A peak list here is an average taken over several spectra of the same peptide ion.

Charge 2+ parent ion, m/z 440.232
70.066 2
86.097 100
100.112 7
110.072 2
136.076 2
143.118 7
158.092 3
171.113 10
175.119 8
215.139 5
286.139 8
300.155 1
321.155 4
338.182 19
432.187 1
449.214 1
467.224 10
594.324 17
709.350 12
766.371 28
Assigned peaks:
mz,ion
175.119,y1 +R
338.182,y2 +Y
467.224,y3 +E
594.324,y4 +I[Methyl]
709.350,y5 +D
766.371,y6 +G
171.113,b2 +LG
286.139,b3 +D
158.092,y1-NH3
321.155,y2-NH3
449.214,y3-H2O
143.118,a2
300.155,internal-GDI[Methyl]
86.097,immonium L/I
136.076,immonium Y
Candidate sequences:
#1 LGDI[Methyl]EYR - 99%
Mods: methylation on I4 | Formula: C39H62N10O13 | Theoretical neutral mass: 878.4498 Da | Backbone bonds with an ion: 6 of 6 | Source protein: Autonomous glycyl radical cofactor (grcA, P68066) | Location: 49-55 | Protein's organism: Escherichia coli | Order taken from the database: none

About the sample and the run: Species sampled: Escherichia coli. Frag. method: HCD.